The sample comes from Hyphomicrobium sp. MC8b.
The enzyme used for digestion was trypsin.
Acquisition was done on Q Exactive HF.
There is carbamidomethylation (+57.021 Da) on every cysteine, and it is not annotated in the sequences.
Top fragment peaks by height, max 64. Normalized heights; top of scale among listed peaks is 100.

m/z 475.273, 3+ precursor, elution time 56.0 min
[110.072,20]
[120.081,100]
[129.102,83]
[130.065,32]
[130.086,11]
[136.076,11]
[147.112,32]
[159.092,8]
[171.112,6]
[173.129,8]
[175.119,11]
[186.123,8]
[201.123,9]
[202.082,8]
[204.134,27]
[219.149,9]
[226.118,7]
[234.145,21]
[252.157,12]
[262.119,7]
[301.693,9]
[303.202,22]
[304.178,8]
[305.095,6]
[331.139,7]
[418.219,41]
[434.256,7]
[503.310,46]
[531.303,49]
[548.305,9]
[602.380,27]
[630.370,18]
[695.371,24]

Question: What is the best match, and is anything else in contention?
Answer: {"FRNLVVFNSLSK": 0.99}

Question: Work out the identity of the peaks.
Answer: y(1) at 147.112, y(2) at 234.145, y(4) at 434.256, y(5) at 548.305, y(6) at 695.371, b(2) at 304.178, b(3) at 418.219, b(4) at 531.303, b(5) at 630.370, y(1)-H2O at 129.102, y(1)-NH3 at 130.086, a(4) at 503.310, a(5) at 602.380, internal-SL-CO at 173.129, internal-SL at 201.123, internal-NS at 202.082, internal-FN at 262.119, immonium F at 120.081

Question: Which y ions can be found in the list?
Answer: y1, y2, y4, y5 and y6.

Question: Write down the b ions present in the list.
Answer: b2, b3, b4 and b5.